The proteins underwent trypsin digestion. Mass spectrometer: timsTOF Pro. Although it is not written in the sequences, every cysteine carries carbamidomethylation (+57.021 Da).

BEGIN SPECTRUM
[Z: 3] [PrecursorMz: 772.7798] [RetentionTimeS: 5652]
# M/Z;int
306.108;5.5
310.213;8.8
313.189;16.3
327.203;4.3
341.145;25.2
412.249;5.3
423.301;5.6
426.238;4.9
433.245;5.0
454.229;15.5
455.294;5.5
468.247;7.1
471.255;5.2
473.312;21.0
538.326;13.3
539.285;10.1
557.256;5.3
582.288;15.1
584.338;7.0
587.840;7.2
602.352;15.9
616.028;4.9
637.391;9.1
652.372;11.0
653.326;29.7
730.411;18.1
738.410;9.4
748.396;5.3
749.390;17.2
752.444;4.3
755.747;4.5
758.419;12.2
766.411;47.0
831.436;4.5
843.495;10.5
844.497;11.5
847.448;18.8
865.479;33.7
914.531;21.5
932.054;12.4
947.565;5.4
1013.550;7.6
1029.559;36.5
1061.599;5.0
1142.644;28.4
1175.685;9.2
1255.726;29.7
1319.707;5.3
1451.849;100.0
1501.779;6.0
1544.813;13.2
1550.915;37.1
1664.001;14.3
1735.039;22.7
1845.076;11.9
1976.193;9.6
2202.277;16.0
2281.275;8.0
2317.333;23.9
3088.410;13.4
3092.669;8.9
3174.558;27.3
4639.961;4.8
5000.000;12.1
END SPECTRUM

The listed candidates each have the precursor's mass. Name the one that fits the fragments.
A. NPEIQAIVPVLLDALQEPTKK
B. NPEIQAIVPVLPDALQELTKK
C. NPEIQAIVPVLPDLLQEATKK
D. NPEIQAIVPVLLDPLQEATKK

The answer is A. Matching the b and y ions to the spectrum gives 22 for A, 16 for B, 16 for C and 18 for D.

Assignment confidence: near certain
Marked peaks:
310.213 → int IVP
313.189 → int IQA
327.203 → int PTK
341.145 → b3
426.238 → a4
454.229 → b4
455.294 → y4-H2O
468.247 → int PEIQ
473.312 → y4
538.326 → int PVLLD
539.285 → int PEIQA
582.288 → b5
584.338 → y5-H2O
602.352 → y5
652.372 → int PEIQAI
653.326 → b6
730.411 → y6
748.396 → b7-H2O
749.390 → b7-NH3
766.411 → b7
843.495 → y7
865.479 → b8
914.531 → y8
932.054 → y17++
1029.559 → y9
1061.599 → b10
1142.644 → y10
1255.726 → y11
1451.849 → y13
1550.915 → y14
1664.001 → y15
1735.039 → y16
1845.076 → y17-H2O
1976.193 → y18
2202.277 → y20